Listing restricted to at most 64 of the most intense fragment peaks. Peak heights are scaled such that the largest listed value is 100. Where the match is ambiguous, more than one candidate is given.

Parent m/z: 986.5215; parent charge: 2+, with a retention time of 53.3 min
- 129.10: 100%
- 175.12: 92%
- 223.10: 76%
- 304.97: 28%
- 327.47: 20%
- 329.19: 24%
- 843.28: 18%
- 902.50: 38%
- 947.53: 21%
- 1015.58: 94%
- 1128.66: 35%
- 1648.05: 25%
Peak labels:
- 175.12: y1
- 902.50: y8
- 1015.58: y9
- 1128.66: y10
Assignment: KGDEGTQQLLTLQSQVAR 0.60 / other 0.40
Neutral mass: 1971.028 Da

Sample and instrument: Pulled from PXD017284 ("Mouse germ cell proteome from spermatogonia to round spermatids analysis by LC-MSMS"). Sample: Mus musculus. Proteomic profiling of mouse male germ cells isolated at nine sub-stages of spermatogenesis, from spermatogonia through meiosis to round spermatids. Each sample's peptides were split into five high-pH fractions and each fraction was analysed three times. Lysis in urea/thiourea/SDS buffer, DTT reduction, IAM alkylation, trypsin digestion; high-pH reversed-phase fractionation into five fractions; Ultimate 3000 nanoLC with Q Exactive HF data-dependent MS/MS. The sample: material: male germ cells; fraction: fraction 3. Digested with trypsin. Acquired on Q Exactive HF with HCD.